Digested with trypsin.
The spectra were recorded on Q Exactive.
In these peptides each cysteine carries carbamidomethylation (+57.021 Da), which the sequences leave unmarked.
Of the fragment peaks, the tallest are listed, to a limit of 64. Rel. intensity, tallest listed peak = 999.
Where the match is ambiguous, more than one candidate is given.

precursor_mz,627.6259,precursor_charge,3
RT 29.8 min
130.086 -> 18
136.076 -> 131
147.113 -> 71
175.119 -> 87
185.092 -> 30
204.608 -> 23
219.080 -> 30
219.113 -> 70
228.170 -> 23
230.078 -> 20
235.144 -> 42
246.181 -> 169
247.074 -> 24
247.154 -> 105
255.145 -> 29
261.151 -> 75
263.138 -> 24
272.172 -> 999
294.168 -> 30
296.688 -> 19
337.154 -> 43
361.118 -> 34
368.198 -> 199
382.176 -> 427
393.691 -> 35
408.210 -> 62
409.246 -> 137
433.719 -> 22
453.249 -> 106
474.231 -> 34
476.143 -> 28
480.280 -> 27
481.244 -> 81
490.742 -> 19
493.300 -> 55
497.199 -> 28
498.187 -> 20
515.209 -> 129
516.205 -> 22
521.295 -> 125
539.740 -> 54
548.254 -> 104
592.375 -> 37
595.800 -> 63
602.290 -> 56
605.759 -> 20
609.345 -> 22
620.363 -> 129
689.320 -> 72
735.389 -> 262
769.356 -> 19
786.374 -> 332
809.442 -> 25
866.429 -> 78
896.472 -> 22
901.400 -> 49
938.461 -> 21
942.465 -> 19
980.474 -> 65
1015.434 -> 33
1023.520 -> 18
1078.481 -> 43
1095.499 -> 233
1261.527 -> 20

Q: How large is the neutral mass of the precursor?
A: Mass (neutral) 1879.856 Da, computed as (m/z − 1.00728) × 3.

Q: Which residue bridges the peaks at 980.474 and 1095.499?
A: Measured gap 115.025 versus residue mass 115.027: a match to aspartate (D).

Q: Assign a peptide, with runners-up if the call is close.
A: RHNIVDMNDPSQSDPR, 99%

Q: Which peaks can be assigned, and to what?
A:
ion	m/z
y1	175.12
int. PS	185.09
b3^2+	204.61
int. DM-CO	219.08
int. ND	230.08
int. DM	247.07
y2-NH3	255.15
b4^2+	261.15
y2	272.17
b2	294.17
int. DMN	361.12
b6^2+	368.20
y7^2+	393.69
b3	408.21
b7^2+	433.72
y4	474.23
int. DMND	476.14
b8^2+	490.74
a4	493.30
int. PSQSD	515.21
b4	521.30
b9-NH3^2+	539.74
b9^2+	548.25
y5	602.29
b5	620.36
y6	689.32
b6	735.39
y7	786.37
b7	866.43
y8	901.40
b8	980.47
y9	1015.43
b9-NH3	1078.48
b9	1095.50